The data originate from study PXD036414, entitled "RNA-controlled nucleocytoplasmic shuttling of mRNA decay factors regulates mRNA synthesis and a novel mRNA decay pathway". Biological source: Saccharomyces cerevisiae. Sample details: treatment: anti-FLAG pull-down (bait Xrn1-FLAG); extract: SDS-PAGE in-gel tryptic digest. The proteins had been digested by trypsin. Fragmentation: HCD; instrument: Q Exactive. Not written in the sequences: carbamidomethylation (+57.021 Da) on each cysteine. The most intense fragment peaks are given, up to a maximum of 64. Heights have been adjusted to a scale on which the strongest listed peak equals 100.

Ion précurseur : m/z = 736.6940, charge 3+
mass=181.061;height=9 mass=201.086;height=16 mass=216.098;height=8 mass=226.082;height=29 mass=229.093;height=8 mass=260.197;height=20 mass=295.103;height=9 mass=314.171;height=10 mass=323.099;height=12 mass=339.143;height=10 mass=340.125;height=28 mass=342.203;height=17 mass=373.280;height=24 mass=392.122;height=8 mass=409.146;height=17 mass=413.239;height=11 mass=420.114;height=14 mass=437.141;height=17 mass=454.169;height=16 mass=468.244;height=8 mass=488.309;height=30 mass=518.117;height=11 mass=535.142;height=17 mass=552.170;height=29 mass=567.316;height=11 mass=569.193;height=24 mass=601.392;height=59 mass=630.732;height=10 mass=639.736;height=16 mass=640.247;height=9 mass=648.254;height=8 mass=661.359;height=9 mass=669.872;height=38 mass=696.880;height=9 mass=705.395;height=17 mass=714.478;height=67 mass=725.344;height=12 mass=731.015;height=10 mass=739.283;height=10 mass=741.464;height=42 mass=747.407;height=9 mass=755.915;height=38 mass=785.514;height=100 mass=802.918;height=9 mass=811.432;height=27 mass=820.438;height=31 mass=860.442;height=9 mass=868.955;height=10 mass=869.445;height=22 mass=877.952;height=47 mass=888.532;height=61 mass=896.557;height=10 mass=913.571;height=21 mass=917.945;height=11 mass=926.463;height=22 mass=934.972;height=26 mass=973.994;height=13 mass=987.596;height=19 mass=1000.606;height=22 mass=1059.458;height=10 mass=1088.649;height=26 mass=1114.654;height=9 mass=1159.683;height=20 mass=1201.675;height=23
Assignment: (-17.03)-QNNNDETAHSNSQALLDLLK
Reliability: 0.90
Modifications: cyclisation to pyroglutamate on the N-terminus; Elemental formula: C91H146N28O36; Error: +6.7 ppm; Intensity explained: 70%; Bond coverage: 17 of 19; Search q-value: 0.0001; Species: Saccharomyces cerevisiae; Residues the ladder does not order: Q1-N2, L19-K20
Assignments:
| m/z | ion |
|---|---|
| 260.197 | y2 |
| 373.280 | y3 |
| 488.309 | y4 |
| 601.392 | y5 |
| 714.478 | y6 |
| 785.514 | y7 |
| 913.571 | y8 |
| 1000.606 | y9 |
| 1114.654 | y10 |
| 1201.675 | y11 |
| 669.872 | y12++ |
| 705.395 | y13++ |
| 755.915 | y14++ |
| 820.438 | y15++ |
| 877.952 | y16++ |
| 934.972 | y17++ |
| 226.082 | b2 |
| 340.125 | b3 |
| 454.169 | b4 |
| 569.193 | b5 |
| 648.254 | b12++ |
| 661.359 | y12-NH3++ |
| 696.880 | y13-NH3++ |
| 747.407 | y14-NH3++ |
| 811.432 | y15-H2O++ |
| 869.445 | y16-NH3++ |
| 926.463 | y17-NH3++ |
| 323.099 | b3-NH3 |
| 437.141 | b4-NH3 |
| 552.170 | b5-NH3 |
| 639.736 | b12-NH3++ |
| 739.283 | b14-NH3++ |
| 731.015 | parent-NH3+++ |
| 216.098 | int SQ |
| 229.093 | int NN |
| 339.143 | int HSN |
| 342.203 | int LLD |
| 413.239 | int ALLD |